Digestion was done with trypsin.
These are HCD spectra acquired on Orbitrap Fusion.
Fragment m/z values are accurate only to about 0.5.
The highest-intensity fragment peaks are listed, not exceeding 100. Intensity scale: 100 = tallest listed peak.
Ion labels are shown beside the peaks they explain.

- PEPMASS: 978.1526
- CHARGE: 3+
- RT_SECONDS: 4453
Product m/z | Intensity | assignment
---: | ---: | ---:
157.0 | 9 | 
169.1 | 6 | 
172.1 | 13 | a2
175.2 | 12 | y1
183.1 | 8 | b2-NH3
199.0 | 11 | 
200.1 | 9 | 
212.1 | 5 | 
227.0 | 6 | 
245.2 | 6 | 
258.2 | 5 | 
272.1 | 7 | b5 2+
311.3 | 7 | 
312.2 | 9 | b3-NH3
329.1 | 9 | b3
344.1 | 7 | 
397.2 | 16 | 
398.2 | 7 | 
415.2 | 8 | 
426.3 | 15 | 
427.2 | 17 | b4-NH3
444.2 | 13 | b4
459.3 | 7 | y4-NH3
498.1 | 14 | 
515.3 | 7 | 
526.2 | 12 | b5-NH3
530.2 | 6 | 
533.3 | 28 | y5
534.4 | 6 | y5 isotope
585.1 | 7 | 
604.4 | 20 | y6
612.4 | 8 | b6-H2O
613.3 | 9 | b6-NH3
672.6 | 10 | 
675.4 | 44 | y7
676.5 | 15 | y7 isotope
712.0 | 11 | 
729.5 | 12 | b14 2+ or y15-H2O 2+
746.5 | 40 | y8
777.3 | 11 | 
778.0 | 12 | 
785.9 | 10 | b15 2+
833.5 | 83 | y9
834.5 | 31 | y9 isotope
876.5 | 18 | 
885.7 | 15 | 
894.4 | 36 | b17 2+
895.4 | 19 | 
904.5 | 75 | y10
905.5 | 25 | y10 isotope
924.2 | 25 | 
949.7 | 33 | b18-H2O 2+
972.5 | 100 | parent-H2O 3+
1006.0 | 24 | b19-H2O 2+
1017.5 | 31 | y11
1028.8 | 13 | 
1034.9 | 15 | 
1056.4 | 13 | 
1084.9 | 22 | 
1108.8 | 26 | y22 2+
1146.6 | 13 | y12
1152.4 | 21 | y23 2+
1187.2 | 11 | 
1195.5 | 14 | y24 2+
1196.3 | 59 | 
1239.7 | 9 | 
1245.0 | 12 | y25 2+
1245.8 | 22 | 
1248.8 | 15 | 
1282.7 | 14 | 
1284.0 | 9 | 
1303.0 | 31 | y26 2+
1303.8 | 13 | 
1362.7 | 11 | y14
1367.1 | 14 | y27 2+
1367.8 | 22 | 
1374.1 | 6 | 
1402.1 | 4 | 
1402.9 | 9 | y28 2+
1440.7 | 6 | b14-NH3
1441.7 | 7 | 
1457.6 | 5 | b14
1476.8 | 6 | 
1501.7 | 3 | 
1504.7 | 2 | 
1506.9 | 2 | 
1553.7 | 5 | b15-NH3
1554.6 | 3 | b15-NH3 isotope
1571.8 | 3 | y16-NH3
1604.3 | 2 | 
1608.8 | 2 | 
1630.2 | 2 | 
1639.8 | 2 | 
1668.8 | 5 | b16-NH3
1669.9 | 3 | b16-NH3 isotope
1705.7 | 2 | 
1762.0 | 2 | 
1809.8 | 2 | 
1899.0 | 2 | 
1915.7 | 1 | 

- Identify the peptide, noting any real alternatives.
  QAEDVSSSGPRETLLDTELASAAAGTSLR
Est. probability: 99%
Could also be: -

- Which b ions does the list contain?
  b3, b4, b5, b14, b15 and b17.

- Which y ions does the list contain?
  y1, y5, y6, y7, y8, y9, y10, y11, y12, y14, y22, y23, y24, y25, y26, y27 and y28.

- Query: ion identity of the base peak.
  m/z 972.5, ion parent-H2O 3+, the whole peptide after loss of water.